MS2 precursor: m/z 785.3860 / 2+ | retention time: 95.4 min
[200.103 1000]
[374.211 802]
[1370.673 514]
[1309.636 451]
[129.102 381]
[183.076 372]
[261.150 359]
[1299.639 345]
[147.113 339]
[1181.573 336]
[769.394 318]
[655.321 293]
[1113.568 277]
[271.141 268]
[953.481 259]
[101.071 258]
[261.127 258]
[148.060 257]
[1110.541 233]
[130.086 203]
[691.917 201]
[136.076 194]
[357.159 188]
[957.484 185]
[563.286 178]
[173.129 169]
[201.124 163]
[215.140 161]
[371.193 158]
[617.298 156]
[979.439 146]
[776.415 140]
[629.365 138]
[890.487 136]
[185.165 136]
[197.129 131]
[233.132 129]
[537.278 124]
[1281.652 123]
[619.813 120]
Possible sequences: {"AQAGEGVRPSPMQLE": "confident"}
Modifications: none; Matched intensity: 53%; Cleavages seen: 9 of 14; Source protein: Pyridoxal kinase (PDXK, O00764); Taxon: Homo sapiens; Observed mass: 1568.757 Da
Peak labels:
[200.103 1000] b2
[374.211 802] ?
[1370.673 514] y13
[1309.636 451] b13
[129.102 381] ?
[183.076 372] b2-NH3
[261.150 359] ?
[1299.639 345] y12
[147.113 339] ?
[1181.573 336] b12
[769.394 318] b8
[655.321 293] b13^2
[1113.568 277] y10
[271.141 268] b3
[953.481 259] b10
[101.071 258] imm Q
[261.127 258] ?
[148.060 257] y1
[1110.541 233] ?
[130.086 203] ?
[691.917 201] ?
[136.076 194] ?
[357.159 188] int. PMQ
[957.484 185] y8
[563.286 178] ?
[173.129 169] ?
[201.124 163] ?
[215.140 161] ?
[371.193 158] y3-H2O
[617.298 156] y5
[979.439 146] ?
[776.415 140] ?
[629.365 138] ?
[890.487 136] ?
[185.165 136] ?
[197.129 131] ?
[233.132 129] ?
[537.278 124] ?
[1281.652 123] ?
[619.813 120] ?

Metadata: Species: Homo sapiens. Experimental condition: method: Q Exactive, LC-MS/MS. Fragmentation = HCD.